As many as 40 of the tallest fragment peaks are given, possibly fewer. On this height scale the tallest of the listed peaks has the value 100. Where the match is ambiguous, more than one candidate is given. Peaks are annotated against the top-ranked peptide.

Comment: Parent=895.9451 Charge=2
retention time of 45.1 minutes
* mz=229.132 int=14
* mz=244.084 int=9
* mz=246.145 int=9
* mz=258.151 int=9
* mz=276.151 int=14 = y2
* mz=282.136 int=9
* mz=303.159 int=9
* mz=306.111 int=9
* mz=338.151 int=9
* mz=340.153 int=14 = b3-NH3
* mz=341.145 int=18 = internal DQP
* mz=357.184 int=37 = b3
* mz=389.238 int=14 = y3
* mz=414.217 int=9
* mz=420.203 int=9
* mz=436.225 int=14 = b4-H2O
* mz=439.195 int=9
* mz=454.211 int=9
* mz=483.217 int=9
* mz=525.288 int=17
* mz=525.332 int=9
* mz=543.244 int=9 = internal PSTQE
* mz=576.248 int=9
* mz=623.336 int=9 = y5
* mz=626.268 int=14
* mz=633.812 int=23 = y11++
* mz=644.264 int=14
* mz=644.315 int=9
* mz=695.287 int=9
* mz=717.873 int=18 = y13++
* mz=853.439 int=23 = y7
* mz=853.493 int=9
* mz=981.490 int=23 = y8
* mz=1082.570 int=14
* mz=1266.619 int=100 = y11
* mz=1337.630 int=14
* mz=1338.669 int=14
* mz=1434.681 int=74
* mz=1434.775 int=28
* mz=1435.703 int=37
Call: LDQPAPSTQETSFIEK
Probability: 0.90
Next best: none in contention
Modifications: none
Theoretical neutral mass: 1789.8734 Da
Error: +1.2 ppm
Share of listed intensity explained: 44%
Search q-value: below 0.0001
Observed mass: 1789.876 Da
Stretches of unproven order: L1-Q3, P4-A5, P6-T8, E10-T11, S12-F13, E15-K16

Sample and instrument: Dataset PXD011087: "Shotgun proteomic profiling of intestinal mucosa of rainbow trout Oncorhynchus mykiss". The origin of the sample is Oncorhynchus mykiss. The sample: material: posterior intestinal mucosa; treatment: Yersinia ruckeri biotype 1 (CSF007-82) bath exposure; time: 3 days post exposure; extract: FASP tryptic digest. The proteins were cleaved with trypsin. Acquired on TripleTOF 5600.